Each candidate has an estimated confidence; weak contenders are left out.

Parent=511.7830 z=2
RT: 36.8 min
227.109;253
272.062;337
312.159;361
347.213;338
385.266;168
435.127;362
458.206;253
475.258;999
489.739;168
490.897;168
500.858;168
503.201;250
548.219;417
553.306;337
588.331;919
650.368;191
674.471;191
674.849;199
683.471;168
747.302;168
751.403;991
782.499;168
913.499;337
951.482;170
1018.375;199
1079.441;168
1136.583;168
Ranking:
* LASYLDNVK 90%
Chemical formula: C46H75N11O15
Theoretical neutral mass: 1021.5444 Da
Precursor error: +6.9 ppm
Explained intensity: 34%
Cleavages seen: 3 of 8
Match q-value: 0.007
Order taken from the database: L1-S3, D6-K9
Fragment ions: y4 475.258, y5 588.331, y6 751.403

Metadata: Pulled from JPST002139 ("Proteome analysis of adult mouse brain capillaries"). The sample under study is from Mus musculus. Brain capillary fractions isolated from single mouse brains and whole brain lysates; trypsin digestion with phase transfer surfactant; nanoLC on TripleTOF, information-dependent acquisition (IDA) and DIA/SWATH for quantification. Experimental condition: time: adult. Peptides were produced with trypsin as the protease. Instrument | TripleTOF 5600.